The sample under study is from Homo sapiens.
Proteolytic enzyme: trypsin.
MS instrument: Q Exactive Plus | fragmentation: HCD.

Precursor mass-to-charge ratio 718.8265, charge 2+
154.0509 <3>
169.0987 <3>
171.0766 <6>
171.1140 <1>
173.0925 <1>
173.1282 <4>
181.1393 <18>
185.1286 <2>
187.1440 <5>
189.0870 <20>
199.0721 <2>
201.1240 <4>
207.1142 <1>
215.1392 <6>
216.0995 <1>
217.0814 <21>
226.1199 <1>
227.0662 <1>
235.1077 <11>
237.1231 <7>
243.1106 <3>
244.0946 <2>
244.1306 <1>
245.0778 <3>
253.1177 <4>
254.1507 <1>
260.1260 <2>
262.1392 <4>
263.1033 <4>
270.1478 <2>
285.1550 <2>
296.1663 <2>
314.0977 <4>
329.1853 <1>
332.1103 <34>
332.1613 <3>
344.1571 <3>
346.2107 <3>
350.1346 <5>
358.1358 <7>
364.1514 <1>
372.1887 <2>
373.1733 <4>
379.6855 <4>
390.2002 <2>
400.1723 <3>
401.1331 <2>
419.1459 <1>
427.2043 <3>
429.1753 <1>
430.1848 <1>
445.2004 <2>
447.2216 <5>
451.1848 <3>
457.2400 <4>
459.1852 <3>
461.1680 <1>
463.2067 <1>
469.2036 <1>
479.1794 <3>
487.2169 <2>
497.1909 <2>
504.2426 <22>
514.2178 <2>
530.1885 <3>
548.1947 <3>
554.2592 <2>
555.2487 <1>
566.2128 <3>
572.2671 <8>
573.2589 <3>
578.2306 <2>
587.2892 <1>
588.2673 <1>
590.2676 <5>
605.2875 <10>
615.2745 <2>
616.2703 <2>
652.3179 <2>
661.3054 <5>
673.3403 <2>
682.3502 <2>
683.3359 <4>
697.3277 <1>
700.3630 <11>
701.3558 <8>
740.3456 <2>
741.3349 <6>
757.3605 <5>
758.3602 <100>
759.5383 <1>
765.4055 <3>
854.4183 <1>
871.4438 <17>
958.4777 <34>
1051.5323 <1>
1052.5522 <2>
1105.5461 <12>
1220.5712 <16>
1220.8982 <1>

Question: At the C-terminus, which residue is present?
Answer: The residue is arginine (R).

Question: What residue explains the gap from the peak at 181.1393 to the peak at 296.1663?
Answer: A difference of 115.0270 is observed; it matches aspartate (D), residue mass 115.0269.

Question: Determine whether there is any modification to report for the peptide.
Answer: Yes, as follows: a heavy SILAC label on R12.

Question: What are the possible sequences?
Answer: SEDFSLPAYMDR(+6.02) (99%)

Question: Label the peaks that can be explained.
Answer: internal PA at 169.0987; internal SL-CO at 173.1282; y1 at 181.1393; a2 at 189.0870; b2-H2O at 199.0721; internal SL at 201.1240; internal FS-CO at 207.1142; b2 at 217.0814; internal ED-H2O at 227.0662; internal FS at 235.1077; internal ED at 245.0778; internal DF at 263.1033; y2 at 296.1663; b3-H2O at 314.0977; b3 at 332.1103; internal PAY at 332.1613; internal DFS at 350.1346; y6^2 at 379.6855; y3 at 427.2043; a4 at 451.1848; b4-H2O at 461.1680; b4 at 479.1794; b5-H2O at 548.1947; b5 at 566.2128; y4-H2O at 572.2671; internal PAYMD at 578.2306; y4 at 590.2676; y5 at 661.3054; y6-H2O at 740.3456; y6-NH3 at 741.3349; y6 at 758.3602; y7-NH3 at 854.4183; y7 at 871.4438; y8 at 958.4777; y9 at 1105.5461; y10 at 1220.5712

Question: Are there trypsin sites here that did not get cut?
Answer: None present.

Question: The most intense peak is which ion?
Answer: It is y6 at m/z 758.3602: the last 6 residues (PAYMDR), charge 1+.

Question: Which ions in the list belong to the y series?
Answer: y1, y2, y3, y4, y5, y6, y7, y8, y9 and y10.